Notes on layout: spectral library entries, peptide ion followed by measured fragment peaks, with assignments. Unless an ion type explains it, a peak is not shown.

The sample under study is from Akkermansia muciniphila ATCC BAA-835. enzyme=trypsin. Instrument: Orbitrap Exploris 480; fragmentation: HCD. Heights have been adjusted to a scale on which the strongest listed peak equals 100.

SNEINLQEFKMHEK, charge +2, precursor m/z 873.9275
110.071,"14" <imm. H>
129.102,"84" <y1-H2O>
147.113,"9" <y1>
202.082,"43" <b2>
258.144,"10" <y2-H2O>
276.154,"11" <y2>
314.097,"16" <b3-NH3>
331.125,"100" <b3>
357.179,"9" <internal-NEI>
413.214,"23" <y3>
426.198,"13" <b4-H2O>
427.186,"9" <b4-NH3>
444.209,"16" <b4>
541.227,"8" <b5-NH3>
544.255,"24" <y4>
558.249,"9" <b5>
652.326,"10" <y10^2+>
654.312,"9" <b6-NH3>
671.334,"14" <b6>
672.344,"24" <y5>
708.866,"14" <y11^2+>
773.394,"11" <y12^2+>
819.412,"24" <y6>
948.449,"58" <y7>
1058.513,"9" <y8-H2O>
1059.493,"19" <y8-NH3>
1076.517,"36" <y8>
1189.601,"28" <y9>
1286.623,"11" <y10-NH3>
1303.644,"55" <y10>
1416.716,"16" <y11>
ID confidence: very high